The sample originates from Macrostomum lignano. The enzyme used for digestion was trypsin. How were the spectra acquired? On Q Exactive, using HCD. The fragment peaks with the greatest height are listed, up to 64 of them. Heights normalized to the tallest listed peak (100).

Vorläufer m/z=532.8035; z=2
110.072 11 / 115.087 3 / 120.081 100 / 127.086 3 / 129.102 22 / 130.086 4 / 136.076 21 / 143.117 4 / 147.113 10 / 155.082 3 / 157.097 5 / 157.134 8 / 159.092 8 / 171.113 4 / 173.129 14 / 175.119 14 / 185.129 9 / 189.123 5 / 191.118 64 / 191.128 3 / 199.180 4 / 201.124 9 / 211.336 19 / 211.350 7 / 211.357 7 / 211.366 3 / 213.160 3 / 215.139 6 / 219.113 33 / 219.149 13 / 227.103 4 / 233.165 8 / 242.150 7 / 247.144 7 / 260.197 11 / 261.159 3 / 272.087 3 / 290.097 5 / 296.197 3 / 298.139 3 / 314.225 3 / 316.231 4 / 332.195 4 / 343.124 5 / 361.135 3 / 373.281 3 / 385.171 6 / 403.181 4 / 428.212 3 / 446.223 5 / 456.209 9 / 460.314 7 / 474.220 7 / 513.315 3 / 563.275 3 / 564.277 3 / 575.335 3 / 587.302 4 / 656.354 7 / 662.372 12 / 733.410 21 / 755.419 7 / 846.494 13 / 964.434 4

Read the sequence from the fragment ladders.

Precursor m/z 532.8035, charge 2+, neutral mass 1063.592 Da.

y series, read from the C-terminus, starting from water plus a proton (19.018):
y1 147.113: +128.095 = K
y2 260.197: +113.084 = L/I
y3 373.281: +113.084 = L/I
y4 460.314: +87.033 = S
y5 575.335: +115.021 = D
y6 662.372: +87.037 = S
y7 733.410: +71.038 = A
y8 846.494: +113.084 = L/I
Gap from the last y ion to MH+: 218.11 = a gap that may be A + F (this step gives no order)

b series, N-terminal end first, starting from the mass of a proton (1.007):
b2 219.113: +218.106 = a gap that may be A + F (this step gives no order)
b3 332.195: +113.082 = L/I

Combined: <gap 218.106>LASDSLLK. These steps give only the mass of each gap. Each L may be isoleucine.

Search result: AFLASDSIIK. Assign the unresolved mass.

218.106 = AF (calculated 218.106)
Calculated mass 1063.591 Da; observed 1063.592 Da.

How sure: firm, 99%
Fragment annotation:
147.113 y1
260.197 y2
373.281 y3
460.314 y4
575.335 y5
662.372 y6
733.410 y7
846.494 y8
219.113 b2
332.195 b3
129.102 y1-H2O
130.086 y1-NH3
191.118 a2
157.134 int(LA-CO)
173.129 int(SI-CO)
185.129 int(LA)
201.124 int(SI)
233.165 int(FL-CO)
261.159 int(FL)
272.087 int(SDS-H2O)
290.097 int(SDS)
361.135 int(ASDS)
403.181 int(SDSI)
120.081 immonium F